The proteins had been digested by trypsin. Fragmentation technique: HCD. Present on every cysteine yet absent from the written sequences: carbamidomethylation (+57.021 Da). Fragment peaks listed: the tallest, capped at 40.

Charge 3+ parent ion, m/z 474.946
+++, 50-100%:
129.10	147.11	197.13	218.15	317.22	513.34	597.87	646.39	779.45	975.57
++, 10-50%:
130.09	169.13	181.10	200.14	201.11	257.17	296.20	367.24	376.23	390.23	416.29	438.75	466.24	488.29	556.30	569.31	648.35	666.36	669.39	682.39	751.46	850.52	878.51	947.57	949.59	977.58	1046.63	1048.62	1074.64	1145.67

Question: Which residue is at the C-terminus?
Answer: Lysine (K).

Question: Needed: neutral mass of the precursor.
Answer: Evaluating 3 × (m/z − 1.00728) gives 1421.816 Da.

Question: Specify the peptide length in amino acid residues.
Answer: It contains 13 residues.

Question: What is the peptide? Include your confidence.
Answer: MPPRDLSLPVVAK
Match probability: 99%

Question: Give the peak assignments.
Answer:
ion	m/z
y5	513.34
y2	218.15
y1-H2O	129.10
y12++	646.39
y3	317.22
y1	147.11
y11++	597.87
y1-NH3	130.09
internal PVV	296.20
internal PRDLSL	682.39
a2	201.11
y2-H2O	200.14
y5++	257.17
internal PVVA	367.24
internal PPRDLS	666.36
internal PPRD	466.24
y4	416.29
internal PRDLS	569.31

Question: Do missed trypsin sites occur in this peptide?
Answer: 1, after R4.